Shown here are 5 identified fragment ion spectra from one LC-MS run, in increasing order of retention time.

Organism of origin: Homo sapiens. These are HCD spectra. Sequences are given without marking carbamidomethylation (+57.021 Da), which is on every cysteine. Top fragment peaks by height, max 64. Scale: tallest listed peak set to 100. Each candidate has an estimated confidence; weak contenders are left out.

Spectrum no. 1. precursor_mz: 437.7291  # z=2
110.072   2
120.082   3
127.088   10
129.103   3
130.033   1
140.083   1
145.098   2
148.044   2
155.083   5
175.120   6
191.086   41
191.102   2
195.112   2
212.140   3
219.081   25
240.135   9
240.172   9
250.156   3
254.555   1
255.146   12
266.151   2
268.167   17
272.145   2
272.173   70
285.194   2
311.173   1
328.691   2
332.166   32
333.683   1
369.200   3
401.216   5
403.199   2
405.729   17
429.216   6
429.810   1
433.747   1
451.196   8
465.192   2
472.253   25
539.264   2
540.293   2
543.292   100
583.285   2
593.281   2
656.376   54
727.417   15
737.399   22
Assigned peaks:
* 175.120 = y1 +R
* 272.173 = y2 +P
* 401.216 = y3 +E
* 472.253 = y4 +A
* 543.292 = y5 +A
* 656.376 = y6 +I
* 328.691 = y6(2+)
* 727.417 = y7 +A
* 219.081 = b2 +M[Oxidation]A
* 332.166 = b3 +I
* 403.199 = b4 +A
* 255.146 = y2-NH3
* 155.083 = b2-CH4SO
* 268.167 = b3-CH4SO
* 191.086 = a2
* 405.729 = prec-CH4SO(2+)
* 429.216 = prec-NH3(2+)
Best match: M[Oxidation]AIAAEPR - 99%

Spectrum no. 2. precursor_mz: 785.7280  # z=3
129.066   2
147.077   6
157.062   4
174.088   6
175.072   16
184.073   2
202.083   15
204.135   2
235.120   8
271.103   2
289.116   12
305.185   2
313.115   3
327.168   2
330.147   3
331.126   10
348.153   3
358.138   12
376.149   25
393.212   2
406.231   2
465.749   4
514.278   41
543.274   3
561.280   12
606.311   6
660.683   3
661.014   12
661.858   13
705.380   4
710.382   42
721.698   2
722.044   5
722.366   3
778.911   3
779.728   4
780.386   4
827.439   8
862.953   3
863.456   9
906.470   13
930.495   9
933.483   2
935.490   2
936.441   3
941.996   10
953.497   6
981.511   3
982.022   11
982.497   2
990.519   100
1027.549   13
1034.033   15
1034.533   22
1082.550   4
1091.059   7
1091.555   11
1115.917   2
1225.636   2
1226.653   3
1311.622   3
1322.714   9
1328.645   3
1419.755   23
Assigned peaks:
* 204.135 = y2 +GK
* 305.185 = y3 +T
* 406.231 = y4 +T
* 606.311 = y6 +AE
* 705.380 = y7 +V
* 930.495 = y9 +PQ
* 465.749 = y9(2+)
* 1027.549 = y10 +P
* 514.278 = y10(2+)
* 1225.636 = y12 +PT
* 1322.714 = y13 +P
* 661.858 = y13(2+)
* 1419.755 = y14 +P
* 710.382 = y14(2+)
* 778.911 = y15(2+) +H
* 827.439 = y16(2+) +P
* 862.953 = y17(2+) +A
* 906.470 = y18(2+) +S
* 941.996 = y19(2+) +A
* 990.519 = y20(2+) +P
* 1034.033 = y21(2+) +S
* 1091.059 = y22(2+) +N
* 175.072 = b2 +SS
* 289.116 = b3 +N
* 376.149 = b4 +S
* 1328.645 = b14
* 933.483 = y19-NH3(2+)
* 981.511 = y20-H2O(2+)
* 1082.550 = y22-NH3(2+)
* 157.062 = b2-H2O
* 271.103 = b3-H2O
* 358.138 = b4-H2O
* 1311.622 = b14-NH3
* 147.077 = a2
* 348.153 = a4
* 779.728 = prec-H2O(3+)
* 174.088 = internal SN-CO
* 184.073 = internal SN-H2O
* 202.083 = internal SN
* 235.120 = internal PH
* 327.168 = internal PASA
* 561.280 = internal PASAPH
* 1034.533 = y21(2+)+i
* 1091.555 = y22(2+)+i
Best match: SSNSPASAPHPPPTPPQVAETTGK - 99%

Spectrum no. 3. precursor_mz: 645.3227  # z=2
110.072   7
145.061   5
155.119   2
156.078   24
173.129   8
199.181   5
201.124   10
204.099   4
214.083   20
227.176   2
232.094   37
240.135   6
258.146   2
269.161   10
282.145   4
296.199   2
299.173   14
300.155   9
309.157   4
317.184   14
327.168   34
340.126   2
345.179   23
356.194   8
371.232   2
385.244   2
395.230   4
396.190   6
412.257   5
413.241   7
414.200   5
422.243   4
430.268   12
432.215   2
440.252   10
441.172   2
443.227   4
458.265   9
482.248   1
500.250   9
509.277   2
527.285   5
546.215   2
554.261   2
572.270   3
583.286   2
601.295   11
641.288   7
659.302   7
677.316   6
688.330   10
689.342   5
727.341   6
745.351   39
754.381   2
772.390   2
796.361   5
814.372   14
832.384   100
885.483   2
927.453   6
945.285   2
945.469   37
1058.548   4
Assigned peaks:
* 156.078 = y1 +H
* 269.161 = y2 +L
* 356.194 = y3 +S
* 443.227 = y4 +S
* 500.250 = y5 +G
* 601.295 = y6 +T
* 688.330 = y7 +S
* 745.351 = y8 +G
* 832.384 = y9 +S
* 945.469 = y10 +L
* 1058.548 = y11 +L
* 145.061 = b2 +SG
* 232.094 = b3 +S
* 345.179 = b4 +L
* 458.265 = b5 +L
* 689.342 = b8 +SGS
* 583.286 = y6-H2O
* 727.341 = y8-H2O
* 814.372 = y9-H2O
* 927.453 = y10-H2O
* 214.083 = b3-H2O
* 327.168 = b4-H2O
* 440.252 = b5-H2O
* 527.285 = b6-H2O
* 772.390 = b9-H2O
* 204.099 = a3
* 317.184 = a4
* 430.268 = a5
* 173.129 = internal SL-CO
* 199.181 = internal LL-CO
* 201.124 = internal SL
* 227.176 = internal LL
* 240.135 = internal GSL-H2O
* 258.146 = internal GSL
* 371.232 = internal GSLL
* 110.072 = imm(H)
Best match: SGSLLSGSTGSSLH - 99%

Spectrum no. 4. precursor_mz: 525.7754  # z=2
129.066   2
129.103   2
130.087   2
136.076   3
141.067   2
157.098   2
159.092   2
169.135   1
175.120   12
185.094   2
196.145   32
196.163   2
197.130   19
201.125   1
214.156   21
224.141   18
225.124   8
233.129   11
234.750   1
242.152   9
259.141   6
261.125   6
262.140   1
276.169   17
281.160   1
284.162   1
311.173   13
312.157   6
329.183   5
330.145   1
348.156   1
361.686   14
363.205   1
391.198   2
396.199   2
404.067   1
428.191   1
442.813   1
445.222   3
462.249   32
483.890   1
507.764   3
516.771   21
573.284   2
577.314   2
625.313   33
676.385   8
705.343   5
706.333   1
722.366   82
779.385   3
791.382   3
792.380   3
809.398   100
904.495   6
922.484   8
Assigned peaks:
* 175.120 = y1 +R
* 276.169 = y2 +T
* 462.249 = y3 +W
* 625.313 = y4 +Y
* 722.366 = y5 +P
* 361.686 = y5(2+)
* 809.398 = y6 +S
* 922.484 = y7 +L
* 242.152 = b2 +QL
* 329.183 = b3 +S
* 259.141 = y2-NH3
* 445.222 = y3-NH3
* 705.343 = y5-NH3
* 791.382 = y6-H2O
* 396.199 = y6-H2O(2+)
* 224.141 = b2-H2O
* 225.124 = b2-NH3
* 311.173 = b3-H2O
* 312.157 = b3-NH3
* 214.156 = a2
* 516.771 = prec-H2O(2+)
* 157.098 = internal SP-CO
* 185.094 = internal SP
* 201.125 = internal LS
* 233.129 = internal PY-CO
* 261.125 = internal PY
* 330.145 = internal SPY-H2O
* 348.156 = internal SPY
* 136.076 = imm(Y)
* 159.092 = imm(W)
* 792.380 = y6-H2O+i
Best match: QLSPYWTR - 99%

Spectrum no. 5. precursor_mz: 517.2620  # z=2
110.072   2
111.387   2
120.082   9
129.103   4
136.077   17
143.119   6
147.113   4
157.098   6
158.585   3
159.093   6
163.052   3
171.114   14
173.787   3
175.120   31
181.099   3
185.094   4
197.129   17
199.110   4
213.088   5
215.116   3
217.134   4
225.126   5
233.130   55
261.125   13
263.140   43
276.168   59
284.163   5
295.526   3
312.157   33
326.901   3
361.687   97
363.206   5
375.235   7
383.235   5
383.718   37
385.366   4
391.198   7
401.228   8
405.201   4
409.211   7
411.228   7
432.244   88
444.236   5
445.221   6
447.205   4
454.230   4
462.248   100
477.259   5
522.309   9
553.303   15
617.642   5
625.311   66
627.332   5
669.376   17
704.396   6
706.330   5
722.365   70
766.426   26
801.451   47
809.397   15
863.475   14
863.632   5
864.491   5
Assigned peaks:
* 175.120 = y1 +R
* 276.168 = y2 +T
* 462.248 = y3 +W
* 625.311 = y4 +Y
* 722.365 = y5 +P
* 361.687 = y5(2+)
* 809.397 = y6 +S
* 405.201 = y6(2+)
* 225.126 = b2 +[Gln->pyro-Glu]-QL
* 312.157 = b3 +S
* 409.211 = b4 +P
* 444.236 = y3-H2O
* 445.221 = y3-NH3
* 391.198 = b4-H2O
* 197.129 = a2
* 284.163 = a3
* 157.098 = internal SP-CO
* 185.094 = internal SP
* 233.130 = internal PY-CO
* 261.125 = internal PY
* 447.205 = internal PYW
* 136.077 = imm(Y)
* 159.093 = imm(W)
Best match: [Gln->pyro-Glu]-QLSPYWTR - 99%